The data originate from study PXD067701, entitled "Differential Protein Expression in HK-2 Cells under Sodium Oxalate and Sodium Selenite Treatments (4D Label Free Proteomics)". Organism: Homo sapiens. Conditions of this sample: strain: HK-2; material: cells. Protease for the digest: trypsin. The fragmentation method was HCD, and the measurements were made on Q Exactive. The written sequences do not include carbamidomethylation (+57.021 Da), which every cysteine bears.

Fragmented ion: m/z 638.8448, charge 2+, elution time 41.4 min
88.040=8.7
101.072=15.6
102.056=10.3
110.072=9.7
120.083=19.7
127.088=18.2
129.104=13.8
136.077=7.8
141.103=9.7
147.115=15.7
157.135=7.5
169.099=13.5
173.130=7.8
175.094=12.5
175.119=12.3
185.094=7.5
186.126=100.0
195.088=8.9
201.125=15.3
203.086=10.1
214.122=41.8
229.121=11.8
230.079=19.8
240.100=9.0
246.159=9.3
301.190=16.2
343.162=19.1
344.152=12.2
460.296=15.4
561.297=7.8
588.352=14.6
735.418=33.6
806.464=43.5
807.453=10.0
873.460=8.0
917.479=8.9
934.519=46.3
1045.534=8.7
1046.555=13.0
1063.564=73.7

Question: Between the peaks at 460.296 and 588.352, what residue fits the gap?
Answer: The interval measures 128.056 and matches glutamine (Q), residue mass 128.059.

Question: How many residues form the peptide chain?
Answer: 11 residues long.

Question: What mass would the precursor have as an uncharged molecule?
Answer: 1275.675 Da. Working: subtract the proton mass 1.00728 from the m/z, then multiply by 2.

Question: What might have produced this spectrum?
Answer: NVEQAFQTIAR [firm]

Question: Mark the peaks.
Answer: imm. Q at 101.072 | imm. E at 102.056 | imm. F at 120.083 | y1 at 175.119 | a2 at 186.126 | int(VE-CO) at 201.125 | b2 at 214.122 | int(VE) at 229.121 | y2 at 246.159 | b3 at 343.162 | y4 at 460.296 | y5 at 588.352 | y6 at 735.418 | y7 at 806.464 | y8-NH3 at 917.479 | y8 at 934.519 | y9-H2O at 1045.534 | y9-NH3 at 1046.555 | y9 at 1063.564

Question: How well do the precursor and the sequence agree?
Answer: Error in ppm: +14.0 (calculated m/z 638.8359).

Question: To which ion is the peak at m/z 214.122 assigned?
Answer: m/z 214.122 is identified as b2, representing the first 2 residues (NV), charge 1+.

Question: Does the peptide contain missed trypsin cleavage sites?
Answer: None were missed.